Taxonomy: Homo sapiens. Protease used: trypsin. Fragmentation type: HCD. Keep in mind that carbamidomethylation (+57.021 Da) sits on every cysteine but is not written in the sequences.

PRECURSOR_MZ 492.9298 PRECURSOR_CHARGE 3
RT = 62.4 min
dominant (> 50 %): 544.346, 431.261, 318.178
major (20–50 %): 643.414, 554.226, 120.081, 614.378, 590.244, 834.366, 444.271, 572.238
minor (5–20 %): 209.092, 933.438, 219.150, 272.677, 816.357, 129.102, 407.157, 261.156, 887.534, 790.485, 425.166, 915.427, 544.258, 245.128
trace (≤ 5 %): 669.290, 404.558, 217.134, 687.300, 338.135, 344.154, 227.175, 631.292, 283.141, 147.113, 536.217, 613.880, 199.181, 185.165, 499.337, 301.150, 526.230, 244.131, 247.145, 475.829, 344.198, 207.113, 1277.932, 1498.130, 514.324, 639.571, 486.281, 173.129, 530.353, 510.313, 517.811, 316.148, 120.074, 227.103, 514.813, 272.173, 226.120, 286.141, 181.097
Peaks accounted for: 120.081 is Imm-F | 129.102 is y1-H2O+ | 147.113 is y1+ | 199.181 is internal IL-CO | 209.092 is b2-H2O+ | 217.134 is internal FP-CO | 219.150 is internal FV-CO | 227.103 is b2+ | 227.175 is internal IL | 244.131 is y2-NH3+ | 245.128 is internal FP | 247.145 is internal FV | 261.156 is y2+ | 272.677 is y5++ | 301.150 is y3-NH3+ | 318.178 is y3+ | 338.135 is b3-H2O+ | 344.198 is internal PFV | 425.166 is b4-H2O+ | 431.261 is y4+ | 444.271 is y8++ | 517.811 is y9++ | 544.346 is y5+ | 572.238 is b5-H2O+ | 590.244 is b5+ | 643.414 is y6+ | 669.290 is b6-H2O+ | 687.300 is b6+ | 790.485 is y7+ | 816.357 is b7-H2O+ | 834.366 is b7+ | 887.534 is y8+ | 915.427 is b8-H2O+ | 933.438 is b8+
Best candidate: EPESFPFVILGNK 99%
Mods: none | Formula: C70H105N15O20 | Mass error: +1.0 ppm | Bond coverage: 10 of 12 | From protein: Ras-related protein Rab-9A (RAB9A, P51151) | Taxon: Homo sapiens | Observed mass: 1475.768 Da